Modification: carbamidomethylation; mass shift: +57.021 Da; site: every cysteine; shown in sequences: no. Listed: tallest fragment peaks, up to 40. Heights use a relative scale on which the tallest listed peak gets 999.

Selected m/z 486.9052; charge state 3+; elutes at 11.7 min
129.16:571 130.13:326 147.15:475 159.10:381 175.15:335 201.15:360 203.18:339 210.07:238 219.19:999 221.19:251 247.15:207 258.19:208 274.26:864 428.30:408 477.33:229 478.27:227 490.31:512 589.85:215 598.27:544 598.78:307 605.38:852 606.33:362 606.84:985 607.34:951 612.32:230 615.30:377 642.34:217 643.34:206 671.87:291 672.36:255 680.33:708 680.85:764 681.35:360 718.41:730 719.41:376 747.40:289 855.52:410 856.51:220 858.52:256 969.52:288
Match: VFNENHIDSEVR
Estimated probability: 99%
Mods: none | Elemental formula: C62H95N19O22 | Calculated mass: 1457.6899 Da | Precursor mass error: +2.6 ppm | Backbone bonds with an ion: 7 of 11 | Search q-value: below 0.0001 | Protein: Oligoendopeptidase, pepF/M3 family (Nmar_1177, A9A5R8) | Neutral mass: 1457.694 Da
Ions assigned: {"y1": 175.15, "y2": 274.26, "y5": 605.38, "y6": 718.41, "y7": 855.52, "y10++": 606.84, "y11++": 680.33, "b2": 247.15, "a2": 219.19, "y4 or b4": 490.31, "y8 or b8": 969.52, "y5 13C": 606.33, "y6 13C": 719.41, "y7 13C": 856.51}

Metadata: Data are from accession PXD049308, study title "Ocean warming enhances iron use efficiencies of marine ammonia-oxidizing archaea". The analysed material came from Nitrosopumilus maritimus SCM1. Conditions of this sample: strain: SCM1; material: whole cells; medium: trace metal clean medium with 1 mM ammonia. The proteins had been digested by trypsin. The experiment used Orbitrap Fusion as its mass spectrometer. Fragments were measured at unit resolution, so match them within 0.5 m/z.